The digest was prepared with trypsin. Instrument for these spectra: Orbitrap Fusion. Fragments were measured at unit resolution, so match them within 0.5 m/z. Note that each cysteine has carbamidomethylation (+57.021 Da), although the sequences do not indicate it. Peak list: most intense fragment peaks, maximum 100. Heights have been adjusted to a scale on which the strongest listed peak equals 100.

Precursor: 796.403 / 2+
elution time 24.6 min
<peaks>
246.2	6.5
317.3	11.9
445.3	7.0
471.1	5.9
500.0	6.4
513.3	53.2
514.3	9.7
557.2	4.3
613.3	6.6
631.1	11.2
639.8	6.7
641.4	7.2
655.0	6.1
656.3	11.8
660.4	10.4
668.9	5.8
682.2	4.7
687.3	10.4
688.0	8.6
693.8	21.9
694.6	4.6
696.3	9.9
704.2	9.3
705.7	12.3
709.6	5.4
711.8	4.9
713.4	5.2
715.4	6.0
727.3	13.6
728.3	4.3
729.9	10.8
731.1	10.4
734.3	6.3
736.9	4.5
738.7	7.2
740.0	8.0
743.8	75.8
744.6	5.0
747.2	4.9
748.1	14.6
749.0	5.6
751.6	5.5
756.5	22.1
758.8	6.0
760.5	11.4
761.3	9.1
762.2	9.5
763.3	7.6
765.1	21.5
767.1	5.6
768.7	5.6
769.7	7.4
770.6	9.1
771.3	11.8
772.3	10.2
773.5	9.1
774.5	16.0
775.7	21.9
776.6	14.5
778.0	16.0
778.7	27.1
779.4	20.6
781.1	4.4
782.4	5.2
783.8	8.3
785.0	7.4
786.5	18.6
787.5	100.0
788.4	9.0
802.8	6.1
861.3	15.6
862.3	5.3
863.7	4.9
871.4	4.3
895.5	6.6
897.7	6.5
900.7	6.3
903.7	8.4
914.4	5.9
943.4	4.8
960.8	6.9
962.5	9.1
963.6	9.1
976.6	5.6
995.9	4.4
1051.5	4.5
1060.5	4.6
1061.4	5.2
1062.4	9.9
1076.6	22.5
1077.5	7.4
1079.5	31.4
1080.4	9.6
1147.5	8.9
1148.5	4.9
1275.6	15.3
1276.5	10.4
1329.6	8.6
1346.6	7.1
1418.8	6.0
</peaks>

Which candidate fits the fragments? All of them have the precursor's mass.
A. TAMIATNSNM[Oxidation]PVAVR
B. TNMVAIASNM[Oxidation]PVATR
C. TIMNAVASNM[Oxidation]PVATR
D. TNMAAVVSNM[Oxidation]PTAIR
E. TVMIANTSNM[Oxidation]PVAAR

Candidate E.

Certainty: firm, 99%
Fragment annotation:
246.2: y2
317.3: y3
513.3: y5
660.4: y6
774.5: y7
861.3: y8
962.5: y9
1076.6: y10
1147.5: y11
631.1: y12++
696.3: y13++
445.3: b4
1079.5: b10
1275.6: b12
1346.6: b13
613.3: b6-NH3
713.4: b7-H2O
914.4: b9-H2O
1061.4: b10-H2O
1062.4: b10-NH3
1329.6: b13-NH3
1051.5: a10
787.5: parent-H2O++
514.3: y5 isotope
862.3: y8 isotope
1077.5: y10 isotope
1080.4: b10 isotope
1148.5: y11 isotope
1276.5: b12 isotope